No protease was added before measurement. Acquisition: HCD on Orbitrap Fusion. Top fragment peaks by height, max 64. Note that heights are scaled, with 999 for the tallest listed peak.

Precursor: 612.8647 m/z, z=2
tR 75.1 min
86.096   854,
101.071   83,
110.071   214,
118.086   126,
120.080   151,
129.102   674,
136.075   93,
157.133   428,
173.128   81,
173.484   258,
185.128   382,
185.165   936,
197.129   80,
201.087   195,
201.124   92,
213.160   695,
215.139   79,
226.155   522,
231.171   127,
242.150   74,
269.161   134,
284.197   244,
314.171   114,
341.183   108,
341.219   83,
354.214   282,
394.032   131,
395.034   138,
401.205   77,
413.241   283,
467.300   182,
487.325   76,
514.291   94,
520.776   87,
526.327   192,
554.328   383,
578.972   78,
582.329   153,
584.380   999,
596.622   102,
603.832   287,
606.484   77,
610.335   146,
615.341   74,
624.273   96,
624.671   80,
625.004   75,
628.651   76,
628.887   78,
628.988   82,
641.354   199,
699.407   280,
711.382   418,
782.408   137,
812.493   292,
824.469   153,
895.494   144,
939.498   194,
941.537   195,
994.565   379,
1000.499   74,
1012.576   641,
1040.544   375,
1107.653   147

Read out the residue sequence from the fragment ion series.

The precursor ion at m/z 612.8647 carries charge 2+, so its neutral mass is 1223.715 Da.

y series, read from the C-terminus, starting from water plus a proton (19.018):
y1 118.086: +99.068 = V
y2 231.171: +113.085 = L/I
y4 487.325: +256.154 = maybe K + Q; order not shown
y5 584.380: +97.055 = P
y6 699.407: +115.027 = D
y7 812.493: +113.086 = L/I
y8 941.537: +129.044 = E
y9 1012.576: +71.039 = A
Final y -> MH+: 212.15 = maybe L/I + V; order not shown

Stepping through the b ions from the N-terminus, beginning from a proton (1.007):
b2 213.160: +212.153 = maybe L/I + V; order not shown
b3 284.197: +71.037 = A
b4 413.241: +129.044 = E
b5 526.327: +113.086 = L/I
b6 641.354: +115.027 = D
b ion 994.565: +353.211 = residues not identified by this step
b ion 1107.653: +113.088 = L/I
Step from the final b ion to the whole peptide (MH+ - H2O): 99.06 = V

Sequence with mass gaps: [212.153]AELDP[256.154]LV. I and L are not distinguished.

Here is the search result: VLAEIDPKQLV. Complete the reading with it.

- VL: calculated 212.152, observed 212.153
- KQ: calculated 256.154, observed 256.154
Peptide mass: 1223.713 Da (calculated).

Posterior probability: 99%
Fragment ions:
* 584.380 = y5
* 185.165 = a2
* 86.096 = immonium L/I
* 213.160 = b2
* 1012.576 = y9
* 226.155 = PK internal
* 157.133 = LA-CO internal
* 554.328 = b10++
* 185.128 = LA internal
* 994.565 = b9
* 812.493 = y7
* 413.241 = b4
* 354.214 = PKQ internal
* 699.407 = y6
* 284.197 = b3
* 641.354 = b6
* 201.087 = AE internal
* 941.537 = y8
* 526.327 = b5
* 467.300 = PKQL internal
* 1107.653 = b10
* 231.171 = y2
* 118.086 = y1
* 314.171 = LAE internal
* 341.183 = DPK internal
* 101.071 = immonium Q
* 341.219 = y3-H2O
* 487.325 = y4
* 242.150 = QL internal